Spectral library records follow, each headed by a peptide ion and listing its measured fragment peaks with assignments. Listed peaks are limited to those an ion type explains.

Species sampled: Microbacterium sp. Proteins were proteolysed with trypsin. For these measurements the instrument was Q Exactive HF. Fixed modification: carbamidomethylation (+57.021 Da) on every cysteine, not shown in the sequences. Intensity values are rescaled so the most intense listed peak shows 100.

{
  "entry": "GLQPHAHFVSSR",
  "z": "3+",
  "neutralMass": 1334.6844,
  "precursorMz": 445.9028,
  "moz": [101.071, 110.072, 120.081, 143.117, 171.112, 175.119, 349.178, 448.245, 595.313, 803.406],
  "rel_int": [73, 76, 78, 100, 18, 71, 12, 14, 13, 39],
  "ann": ["Q immonium", "H immonium", "F immonium", "a2", "b2", "y1", "y3", "y4", "y5", "y7"]
}
Probability correct: 99%

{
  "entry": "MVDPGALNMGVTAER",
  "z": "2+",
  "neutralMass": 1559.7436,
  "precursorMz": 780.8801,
  "moz": [203.121, 226.118, 346.144, 632.335, 877.420, 990.501, 1061.542, 1118.559, 1215.616, 1330.645],
  "rel_int": [76, 21, 20, 29, 56, 68, 29, 22, 100, 22],
  "ann": ["a2", "int PGA", "b3", "y6", "y8", "y9", "y10", "y11", "y12", "y13"]
}
Probability correct: 99%

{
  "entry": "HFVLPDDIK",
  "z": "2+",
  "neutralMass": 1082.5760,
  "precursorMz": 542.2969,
  "moz": [84.081, 86.097, 110.072, 120.081, 129.102, 130.086, 147.112, 257.140, 260.195, 285.134, 328.114, 366.192, 384.200, 441.199, 497.291, 587.302, 700.389, 799.458, 824.390, 946.525],
  "rel_int": [29, 29, 100, 10, 41, 14, 45, 53, 41, 68, 33, 26, 21, 22, 29, 50, 9, 23, 11, 10],
  "ann": ["K-NH3 immonium", "L/I immonium", "H immonium", "F immonium", "y1-H2O", "y1-NH3", "y1", "a2", "y2", "b2", "int PDD", "b3-H2O", "b3", "int LPDD", "b4", "y5", "y6", "y7", "b7", "y8"]
}
Probability correct: 99%